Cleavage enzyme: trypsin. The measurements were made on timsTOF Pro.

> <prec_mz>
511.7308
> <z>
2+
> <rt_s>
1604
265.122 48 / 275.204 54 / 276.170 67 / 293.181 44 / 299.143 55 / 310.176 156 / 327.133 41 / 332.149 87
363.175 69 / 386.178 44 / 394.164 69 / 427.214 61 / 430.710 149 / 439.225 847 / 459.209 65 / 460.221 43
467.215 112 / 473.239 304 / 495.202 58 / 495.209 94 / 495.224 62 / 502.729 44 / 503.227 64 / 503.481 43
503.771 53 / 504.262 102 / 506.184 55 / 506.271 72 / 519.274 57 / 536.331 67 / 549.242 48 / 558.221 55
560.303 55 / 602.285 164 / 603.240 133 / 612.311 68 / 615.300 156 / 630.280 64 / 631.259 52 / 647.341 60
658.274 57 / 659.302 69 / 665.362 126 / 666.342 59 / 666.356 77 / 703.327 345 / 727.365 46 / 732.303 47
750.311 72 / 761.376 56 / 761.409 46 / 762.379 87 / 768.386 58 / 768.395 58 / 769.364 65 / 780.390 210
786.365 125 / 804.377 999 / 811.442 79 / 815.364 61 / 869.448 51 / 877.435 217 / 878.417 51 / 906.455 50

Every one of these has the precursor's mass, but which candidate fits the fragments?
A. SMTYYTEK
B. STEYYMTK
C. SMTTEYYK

C, peptide SMTTEYYK.

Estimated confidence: 0.99
Interpreted peaks: y2 = 310.176; y7-H2O^2 = 459.209; y3 = 473.239; int(TTEY) = 495.209; p-H2O^2 = 502.729; y4 = 602.285; y5 = 703.327; y6-H2O = 786.365; y6 = 804.377